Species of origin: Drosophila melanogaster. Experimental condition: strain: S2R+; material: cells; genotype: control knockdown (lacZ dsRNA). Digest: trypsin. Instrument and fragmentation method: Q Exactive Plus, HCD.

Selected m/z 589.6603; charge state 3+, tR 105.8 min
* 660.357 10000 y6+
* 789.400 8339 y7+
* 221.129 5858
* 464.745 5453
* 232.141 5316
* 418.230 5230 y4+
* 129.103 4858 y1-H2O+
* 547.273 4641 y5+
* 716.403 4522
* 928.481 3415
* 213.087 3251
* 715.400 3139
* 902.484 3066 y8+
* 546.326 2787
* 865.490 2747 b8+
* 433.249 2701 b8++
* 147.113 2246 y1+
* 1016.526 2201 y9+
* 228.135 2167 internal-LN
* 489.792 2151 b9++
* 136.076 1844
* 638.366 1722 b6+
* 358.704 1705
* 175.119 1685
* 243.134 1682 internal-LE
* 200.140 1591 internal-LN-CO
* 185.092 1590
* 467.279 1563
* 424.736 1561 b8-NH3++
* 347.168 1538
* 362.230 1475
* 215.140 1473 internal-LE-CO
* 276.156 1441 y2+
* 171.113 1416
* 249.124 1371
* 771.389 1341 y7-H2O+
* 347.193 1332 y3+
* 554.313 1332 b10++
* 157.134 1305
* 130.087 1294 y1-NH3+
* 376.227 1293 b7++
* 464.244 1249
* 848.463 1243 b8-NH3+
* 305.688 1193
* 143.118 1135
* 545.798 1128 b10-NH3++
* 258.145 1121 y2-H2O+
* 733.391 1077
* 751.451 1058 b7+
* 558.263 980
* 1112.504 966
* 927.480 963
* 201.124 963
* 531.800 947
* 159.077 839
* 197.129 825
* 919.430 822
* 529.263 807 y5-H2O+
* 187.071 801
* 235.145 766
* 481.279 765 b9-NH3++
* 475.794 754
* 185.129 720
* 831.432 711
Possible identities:
#1 VKHSSVLNLEIEAAEK [near certain]
Mods: none | Theoretical neutral mass: 1765.9574 Da | Precursor error: +0.9 ppm | Matched intensity: 53% | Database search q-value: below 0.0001 | Measured neutral mass: 1765.959 Da